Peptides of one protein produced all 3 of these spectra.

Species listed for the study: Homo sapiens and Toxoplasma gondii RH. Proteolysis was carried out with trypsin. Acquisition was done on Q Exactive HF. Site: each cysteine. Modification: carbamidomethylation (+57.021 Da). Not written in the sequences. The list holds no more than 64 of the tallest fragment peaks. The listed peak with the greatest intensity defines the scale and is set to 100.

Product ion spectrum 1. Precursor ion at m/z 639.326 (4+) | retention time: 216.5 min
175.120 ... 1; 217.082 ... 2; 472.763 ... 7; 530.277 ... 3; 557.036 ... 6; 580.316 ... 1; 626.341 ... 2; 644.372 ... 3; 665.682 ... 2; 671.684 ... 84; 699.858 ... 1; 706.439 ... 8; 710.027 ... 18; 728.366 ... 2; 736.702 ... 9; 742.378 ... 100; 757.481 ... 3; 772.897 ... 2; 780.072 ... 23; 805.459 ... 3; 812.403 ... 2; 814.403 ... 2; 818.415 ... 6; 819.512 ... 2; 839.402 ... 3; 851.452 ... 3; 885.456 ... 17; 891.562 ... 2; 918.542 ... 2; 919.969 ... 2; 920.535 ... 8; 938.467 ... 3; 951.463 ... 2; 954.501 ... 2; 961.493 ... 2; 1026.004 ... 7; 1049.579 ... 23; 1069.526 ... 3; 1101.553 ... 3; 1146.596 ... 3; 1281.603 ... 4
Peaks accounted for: 175.120 (y1 +R); 472.763 (y7^2+); 530.277 (y8^2+ +D); 772.897 (y13^2+); 885.456 (y15^2+ +PQ); 671.684 (y17^3+ +SR); 710.027 (y18^3+ +D); 742.378 (y19^3+ +P); 557.036 (y19^4+); 780.072 (y20^3+ +L); 818.415 (y21^3+ +D); 217.082 (b2 +TD); 1069.526 (b19^2+); 814.403 (y6-NH3); 954.501 (y16-H2O^2+)
Peptide matches:
- TDLPDSRPQASVVEDIEREIER 99%

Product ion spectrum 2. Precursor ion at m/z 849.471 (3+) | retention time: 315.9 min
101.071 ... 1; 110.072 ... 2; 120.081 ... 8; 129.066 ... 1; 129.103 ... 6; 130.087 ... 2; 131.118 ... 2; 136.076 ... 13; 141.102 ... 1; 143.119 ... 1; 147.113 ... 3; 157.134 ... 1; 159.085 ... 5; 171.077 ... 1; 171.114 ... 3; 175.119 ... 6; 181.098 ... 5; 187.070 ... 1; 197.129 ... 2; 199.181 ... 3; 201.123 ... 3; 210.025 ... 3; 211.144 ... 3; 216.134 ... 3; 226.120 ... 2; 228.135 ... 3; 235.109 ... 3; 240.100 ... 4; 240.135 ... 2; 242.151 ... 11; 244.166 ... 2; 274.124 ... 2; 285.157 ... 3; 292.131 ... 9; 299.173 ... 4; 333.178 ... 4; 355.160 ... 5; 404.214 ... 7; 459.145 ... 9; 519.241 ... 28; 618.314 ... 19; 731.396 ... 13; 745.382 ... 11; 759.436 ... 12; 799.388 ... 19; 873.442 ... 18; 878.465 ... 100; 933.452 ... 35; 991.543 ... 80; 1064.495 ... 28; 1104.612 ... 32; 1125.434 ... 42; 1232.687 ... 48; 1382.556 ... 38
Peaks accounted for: 147.113 (y1 +K); 333.178 (y3 +AD); 404.214 (y4 +A); 519.241 (y5 +D); 618.314 (y6 +V); 731.396 (y7 +L); 878.465 (y8 +F); 991.543 (y9 +L); 1232.687 (y12 +GAL); 242.151 (b2 +LQ); 299.173 (b3 +G); 129.103 (y1-H2O); 130.087 (y1-NH3); 129.066 (internal-AG); 143.119 (internal-GL-CO); 171.114 (internal-GL); 187.070 (internal-DA); 201.123 (internal-LS); 216.134 (internal-SK); 101.071 (imm Q); 120.081 (imm F); 136.076 (imm Y)
Peptide matches:
- LQGLSKPYIDQAGALLFLVDAADK 99%

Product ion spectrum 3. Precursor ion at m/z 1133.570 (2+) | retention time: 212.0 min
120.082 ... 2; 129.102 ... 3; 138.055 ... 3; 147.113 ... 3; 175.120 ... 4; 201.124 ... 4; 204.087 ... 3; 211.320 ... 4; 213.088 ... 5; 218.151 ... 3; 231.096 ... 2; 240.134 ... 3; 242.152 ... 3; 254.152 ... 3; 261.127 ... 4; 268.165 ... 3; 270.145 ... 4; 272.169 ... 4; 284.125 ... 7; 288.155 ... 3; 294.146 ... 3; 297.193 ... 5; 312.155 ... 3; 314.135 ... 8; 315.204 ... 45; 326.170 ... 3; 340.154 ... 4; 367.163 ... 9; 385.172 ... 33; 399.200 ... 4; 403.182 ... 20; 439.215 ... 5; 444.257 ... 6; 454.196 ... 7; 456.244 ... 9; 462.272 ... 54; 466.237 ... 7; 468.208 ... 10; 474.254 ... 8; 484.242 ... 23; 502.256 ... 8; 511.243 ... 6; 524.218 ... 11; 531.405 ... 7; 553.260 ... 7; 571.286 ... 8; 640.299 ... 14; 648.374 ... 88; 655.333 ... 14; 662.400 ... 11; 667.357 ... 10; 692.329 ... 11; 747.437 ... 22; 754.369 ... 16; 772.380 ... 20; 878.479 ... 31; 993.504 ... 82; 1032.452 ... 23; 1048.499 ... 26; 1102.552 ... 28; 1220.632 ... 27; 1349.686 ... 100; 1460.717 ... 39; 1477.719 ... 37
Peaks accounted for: 147.113 (y1 +K); 218.151 (y2 +A); 315.204 (y3 +P); 462.272 (y4 +F); 648.374 (y6 +SV); 747.437 (y7 +V); 878.479 (y8 +M); 993.504 (y9 +D); 1220.632 (y11 +NI); 1349.686 (y12 +E); 1477.719 (y13 +Q); 403.182 (b4); 502.256 (b5 +V); 129.102 (y1-H2O); 201.124 (y2-NH3); 297.193 (y3-H2O); 1460.717 (y13-NH3); 284.125 (b3-H2O); 385.172 (b4-H2O); 484.242 (b5-H2O); 474.254 (a5); 213.088 (internal-TE-H2O); 231.096 (internal-TE); 242.152 (internal-LQ); 270.145 (internal-TVS-H2O); 288.155 (internal-TVS); 120.082 (imm F)
Peptide matches:
- ATETVSSLQENIDMVSVFPAK 99%

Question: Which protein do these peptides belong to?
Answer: Signal recognition particle receptor subunit beta (BN1205_081830, B9QEY3, Toxoplasma gondii).

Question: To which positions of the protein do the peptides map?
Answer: ATETVSSLQENIDMVSVFPAK (152-172), LQGLSKPYIDQAGALLFLVDAADK (208-231), TDLPDSRPQASVVEDIEREIER (264-285).

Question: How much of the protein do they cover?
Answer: 67 of 347 residues, which is 19%.